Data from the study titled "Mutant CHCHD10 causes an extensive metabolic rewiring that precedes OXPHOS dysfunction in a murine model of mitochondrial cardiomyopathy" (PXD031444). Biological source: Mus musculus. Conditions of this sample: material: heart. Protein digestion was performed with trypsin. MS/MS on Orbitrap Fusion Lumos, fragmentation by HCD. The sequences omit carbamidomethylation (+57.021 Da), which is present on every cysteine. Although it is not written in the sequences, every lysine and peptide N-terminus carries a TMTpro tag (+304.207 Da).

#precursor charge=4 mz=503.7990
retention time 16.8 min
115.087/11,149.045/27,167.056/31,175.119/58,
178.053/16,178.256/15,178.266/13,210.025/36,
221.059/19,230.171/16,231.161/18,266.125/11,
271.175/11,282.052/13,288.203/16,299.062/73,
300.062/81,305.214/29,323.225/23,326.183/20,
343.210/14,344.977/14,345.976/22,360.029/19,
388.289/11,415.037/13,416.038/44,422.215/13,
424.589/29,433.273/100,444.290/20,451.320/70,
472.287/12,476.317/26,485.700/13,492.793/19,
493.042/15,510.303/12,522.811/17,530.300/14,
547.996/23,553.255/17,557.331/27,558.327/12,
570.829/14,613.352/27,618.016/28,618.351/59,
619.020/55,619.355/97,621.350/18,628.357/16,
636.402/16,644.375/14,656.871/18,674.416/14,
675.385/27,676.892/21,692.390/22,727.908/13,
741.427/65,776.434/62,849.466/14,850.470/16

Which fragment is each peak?
741.43 → y7
776.43 → y16²⁺
175.12 → y1
305.21 → tag ion
424.59 → b10³⁺
613.35 → b16³⁺
692.39 → y14²⁺
326.18 → y3-NH3
621.35 → y12²⁺
656.87 → y13²⁺
231.16 → b1²⁺
522.81 → b8²⁺
343.21 → y3
570.83 → y11²⁺
644.38 → y6
727.91 → y15²⁺
558.33 → b9²⁺
472.29 → b7²⁺
271.18 → b2-NH3²⁺

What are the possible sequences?
RPAAATATARPSTLPAR
ID confidence: 0.99

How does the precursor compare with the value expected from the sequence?
The error is +2.9 ppm relative to the theoretical m/z of 503.7976.

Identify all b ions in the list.
b1, b7, b8, b9, b10 and b16.